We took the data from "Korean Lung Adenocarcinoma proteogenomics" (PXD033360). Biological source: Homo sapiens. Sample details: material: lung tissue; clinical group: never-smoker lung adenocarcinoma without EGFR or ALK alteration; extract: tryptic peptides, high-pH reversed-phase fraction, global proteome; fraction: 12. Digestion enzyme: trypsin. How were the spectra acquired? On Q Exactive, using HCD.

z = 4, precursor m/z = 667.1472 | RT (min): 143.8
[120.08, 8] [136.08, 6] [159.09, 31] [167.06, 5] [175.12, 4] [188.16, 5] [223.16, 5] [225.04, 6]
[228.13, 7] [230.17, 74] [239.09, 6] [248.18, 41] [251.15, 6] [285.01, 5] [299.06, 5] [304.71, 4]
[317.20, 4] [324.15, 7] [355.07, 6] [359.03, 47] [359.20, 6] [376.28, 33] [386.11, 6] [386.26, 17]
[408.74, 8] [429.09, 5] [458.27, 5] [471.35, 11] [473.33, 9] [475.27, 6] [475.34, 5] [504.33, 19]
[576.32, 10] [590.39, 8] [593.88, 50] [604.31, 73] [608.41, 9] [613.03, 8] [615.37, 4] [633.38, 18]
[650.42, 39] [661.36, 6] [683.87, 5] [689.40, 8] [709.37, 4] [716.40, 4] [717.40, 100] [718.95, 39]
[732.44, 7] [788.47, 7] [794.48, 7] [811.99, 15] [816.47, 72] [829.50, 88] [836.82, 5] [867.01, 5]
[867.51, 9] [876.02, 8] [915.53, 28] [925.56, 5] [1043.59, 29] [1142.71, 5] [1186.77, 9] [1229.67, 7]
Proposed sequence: [TMT6plex]-STGELVVQWHLK[TMT6plex]PVEQK[TMT6plex]
Certainty: 99%
Elemental formula: C114[13C]12H204N27[15N]3O32
Theoretical neutral mass: 2664.5572 Da
Precursor mass error: +1.0 ppm
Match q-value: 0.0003
From protein: Large ribosomal subunit protein uL30m (MRPL30, Q8TCC3)
Position in protein: 141-157
Taxon: Homo sapiens
Observed mass: 2664.560 Da
Stretches of unproven order: T2-G3
Identified fragments:
[120.08, 8] [?] [136.08, 6] [?] [159.09, 31] [Imm-W] [167.06, 5] [?] [175.12, 4] [?] [188.16, 5] [?] [223.16, 5] [int HL-CO] [225.04, 6] [?]
[228.13, 7] [int VQ] [230.17, 74] [intact tag] [239.09, 6] [?] [248.18, 41] [?] [251.15, 6] [int HL] [285.01, 5] [?] [299.06, 5] [?] [304.71, 4] [?]
[317.20, 4] [b1] [324.15, 7] [int WH] [355.07, 6] [?] [359.03, 47] [?] [359.20, 6] [?] [376.28, 33] [y1] [386.11, 6] [?] [386.26, 17] [?]
[408.74, 8] [?] [429.09, 5] [?] [458.27, 5] [?] [471.35, 11] [int LK[TMT6plex]] [473.33, 9] [?] [475.27, 6] [b3] [475.34, 5] [?] [504.33, 19] [y2]
[576.32, 10] [a4] [590.39, 8] [?] [593.88, 50] [y6++] [604.31, 73] [b4] [608.41, 9] [int HLK[TMT6plex]] [613.03, 8] [b12+++] [615.37, 4] [y3-H2O] [633.38, 18] [y3]
[650.42, 39] [y7++] [661.36, 6] [?] [683.87, 5] [b10++] [689.40, 8] [a5] [709.37, 4] [?] [716.40, 4] [?] [717.40, 100] [b5] [718.95, 39] [y8++]
[732.44, 7] [y4] [788.47, 7] [a6] [794.48, 7] [?] [811.99, 15] [y9++] [816.47, 72] [b6] [829.50, 88] [y5] [836.82, 5] [?] [867.01, 5] [y10-H2O++]
[867.51, 9] [y10-NH3++] [876.02, 8] [y10++] [915.53, 28] [b7] [925.56, 5] [y11++] [1043.59, 29] [b8] [1142.71, 5] [?] [1186.77, 9] [?] [1229.67, 7] [b9]